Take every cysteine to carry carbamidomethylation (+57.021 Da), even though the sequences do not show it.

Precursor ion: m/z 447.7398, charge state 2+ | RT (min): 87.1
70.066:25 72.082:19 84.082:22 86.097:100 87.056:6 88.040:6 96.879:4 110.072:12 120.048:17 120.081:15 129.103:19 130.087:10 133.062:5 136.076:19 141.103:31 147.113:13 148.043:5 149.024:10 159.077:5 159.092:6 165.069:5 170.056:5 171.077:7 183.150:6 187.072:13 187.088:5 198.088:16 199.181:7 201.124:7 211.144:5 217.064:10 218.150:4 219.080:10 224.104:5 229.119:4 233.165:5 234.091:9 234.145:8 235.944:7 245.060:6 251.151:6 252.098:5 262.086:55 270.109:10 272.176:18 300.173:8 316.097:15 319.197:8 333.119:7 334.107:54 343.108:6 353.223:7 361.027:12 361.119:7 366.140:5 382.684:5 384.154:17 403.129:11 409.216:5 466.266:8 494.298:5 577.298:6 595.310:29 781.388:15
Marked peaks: 84.082 immonium K-NH3; 86.097 immonium L/I; 120.081 immonium F; 129.103 y1-H2O; 130.087 y1-NH3; 147.113 y1; 159.092 immonium W; 201.124 y2-NH3; 218.150 y2; 272.176 a2; 300.173 b2; 319.197 y3; 382.684 y6-NH3++; 466.266 y4; 577.298 y5-H2O; 595.310 y5; 781.388 y6
Peptide: LWEFTAK
Estimated probability: 0.99
Mods: none; Calculated monoisotopic mass: 893.4647 Da; Precursor error: +0.4 ppm; Share of listed intensity explained: 36%; Bonds covered: 6 of 6; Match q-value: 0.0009; Protein: Nucleolar protein 9 (NOP9, P47077); Order not fixed by the main ion series: none

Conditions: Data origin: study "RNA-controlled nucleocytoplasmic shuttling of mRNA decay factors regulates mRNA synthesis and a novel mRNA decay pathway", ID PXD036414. Material from Saccharomyces cerevisiae was analysed. Sample details: treatment: anti-FLAG pull-down (bait Xrn1-FLAG); extract: SDS-PAGE in-gel tryptic digest. Proteolysis was carried out with trypsin. Measured on Q Exactive (HCD).